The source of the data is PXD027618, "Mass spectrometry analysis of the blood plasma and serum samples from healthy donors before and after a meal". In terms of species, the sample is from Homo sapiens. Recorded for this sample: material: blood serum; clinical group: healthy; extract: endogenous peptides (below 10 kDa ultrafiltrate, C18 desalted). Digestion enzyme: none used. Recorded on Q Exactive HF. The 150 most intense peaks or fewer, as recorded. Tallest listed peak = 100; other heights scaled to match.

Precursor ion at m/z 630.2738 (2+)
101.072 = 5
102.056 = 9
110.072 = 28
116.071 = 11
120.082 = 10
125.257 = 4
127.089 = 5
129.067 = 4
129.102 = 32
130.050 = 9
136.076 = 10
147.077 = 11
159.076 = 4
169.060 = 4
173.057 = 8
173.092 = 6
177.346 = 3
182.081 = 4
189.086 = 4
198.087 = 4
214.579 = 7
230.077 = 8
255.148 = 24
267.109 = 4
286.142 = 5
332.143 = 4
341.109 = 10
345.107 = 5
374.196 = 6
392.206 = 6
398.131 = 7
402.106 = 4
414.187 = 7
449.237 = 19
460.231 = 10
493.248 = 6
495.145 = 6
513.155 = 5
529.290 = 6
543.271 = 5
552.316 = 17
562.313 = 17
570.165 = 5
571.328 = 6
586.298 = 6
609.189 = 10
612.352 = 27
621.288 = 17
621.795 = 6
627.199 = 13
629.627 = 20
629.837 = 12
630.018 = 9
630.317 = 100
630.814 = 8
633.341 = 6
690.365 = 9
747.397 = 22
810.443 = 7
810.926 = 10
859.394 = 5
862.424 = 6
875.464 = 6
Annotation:
* 255.148 = y2
* 392.206 = y3
* 449.237 = y4
* 562.313 = y5
* 633.341 = y6
* 690.365 = y7
* 747.397 = y8
* 374.196 = y8^2
* 862.424 = y9
* 460.231 = y10^2
* 169.060 = b2
* 341.109 = b4
* 398.131 = b5
* 513.155 = b6
* 570.165 = b7
* 627.199 = b8
* 495.145 = b6-H2O
* 609.189 = b8-H2O
* 198.087 = a3
* 621.288 = prec-H2O^2
* 129.067 = internal GA
* 173.057 = internal GD
* 230.077 = internal GGD
* 332.143 = internal GHH
* 345.107 = internal GDGD
* 101.072 = immonium Q
* 110.072 = immonium H
* 621.795 = prec-H2O^2 M+1
Sequence: [Gln->pyro-Glu]-QGGDGDGGALGHHV (high)
PTMs: cyclisation to pyroglutamate on the N-terminus | Formula: C51H74N18O20 | Monoisotopic mass: 1258.5327 Da | Precursor mass error: +0.3 ppm | Intensity explained: 41% | Cleavages seen: 10 of 13 | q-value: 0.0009 | Measured neutral mass: 1258.533 Da | Order taken from the database: Q1-G2, G3-D4, H13-V14